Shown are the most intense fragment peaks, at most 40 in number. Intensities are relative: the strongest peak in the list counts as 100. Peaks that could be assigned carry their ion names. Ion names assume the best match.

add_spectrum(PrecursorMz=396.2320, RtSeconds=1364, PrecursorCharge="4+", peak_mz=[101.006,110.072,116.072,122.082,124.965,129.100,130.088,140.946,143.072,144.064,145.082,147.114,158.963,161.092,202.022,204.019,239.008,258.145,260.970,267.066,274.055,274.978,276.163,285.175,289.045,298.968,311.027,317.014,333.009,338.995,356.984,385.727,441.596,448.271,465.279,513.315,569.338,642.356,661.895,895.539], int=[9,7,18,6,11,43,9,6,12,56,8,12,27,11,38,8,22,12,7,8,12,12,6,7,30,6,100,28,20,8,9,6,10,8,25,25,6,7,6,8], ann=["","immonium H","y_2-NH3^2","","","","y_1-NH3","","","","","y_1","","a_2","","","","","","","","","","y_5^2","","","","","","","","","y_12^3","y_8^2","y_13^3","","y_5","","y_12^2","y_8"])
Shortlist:
#1 STAGNKKPTKHLATK (prob. 0.90)
Chemical formula: C68H120N22O21
Calculated monoisotopic mass: 1580.8998 Da
Mass error: -0.6 ppm
Matched intensity: 19%
Observed mass: 1580.899 Da
Stretches of unproven order: S1-T2, G4-K7, P8-K10, H11-T14

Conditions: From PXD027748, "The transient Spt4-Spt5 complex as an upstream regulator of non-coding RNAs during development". Organism: Paramecium tetraurelia. Sample details: material: whole-cell extract; time: beginning of sexual cycle (meiosis); medium: WGP medium, then starved; extract: anti-FLAG immunoprecipitate. Enzyme: trypsin. Mass spectrometer used: Q Exactive.